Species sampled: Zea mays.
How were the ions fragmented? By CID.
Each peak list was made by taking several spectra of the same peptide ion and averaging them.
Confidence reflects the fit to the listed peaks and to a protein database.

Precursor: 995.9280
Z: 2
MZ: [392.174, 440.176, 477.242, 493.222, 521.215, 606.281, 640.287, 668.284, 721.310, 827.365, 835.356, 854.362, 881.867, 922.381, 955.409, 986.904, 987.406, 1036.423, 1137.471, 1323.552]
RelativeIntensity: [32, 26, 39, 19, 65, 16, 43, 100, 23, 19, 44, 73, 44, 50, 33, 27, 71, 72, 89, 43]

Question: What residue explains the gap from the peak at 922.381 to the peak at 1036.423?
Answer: Difference 114.042, in line with asparagine (N) (residue mass 114.043).

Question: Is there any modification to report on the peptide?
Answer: Yes, record carbamidomethylation on C13.

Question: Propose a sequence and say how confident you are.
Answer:
#1 VEYEFWTNSNDEC[Carbamidomethyl]GLK, 0.99

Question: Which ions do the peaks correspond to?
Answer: 392.174 b3 | 440.176 YEF internal | 477.242 y4 | 493.222 a4 | 521.215 b4 | 606.281 y5 | 640.287 a5 | 668.284 b5 | 721.310 y6 | 835.356 y7 | 854.362 b6 | 881.867 y14^2 | 922.381 y8 | 955.409 b7 | 986.904 prec-H2O^2 | 987.406 prec-NH3^2 | 1036.423 y9 | 1137.471 y10 | 1323.552 y11

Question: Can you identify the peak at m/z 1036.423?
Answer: The signal at m/z 1036.423 corresponds to y9, namely the last 9 residues (NSNDECGLK), charge 1+.

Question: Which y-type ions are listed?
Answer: y4, y5, y6, y7, y8, y9, y10, y11 and y14.

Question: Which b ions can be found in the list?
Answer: b3, b4, b5, b6 and b7.

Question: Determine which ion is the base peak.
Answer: Assignment for m/z 668.284: b5, i.e. the first 5 residues (VEYEF), charge 1+.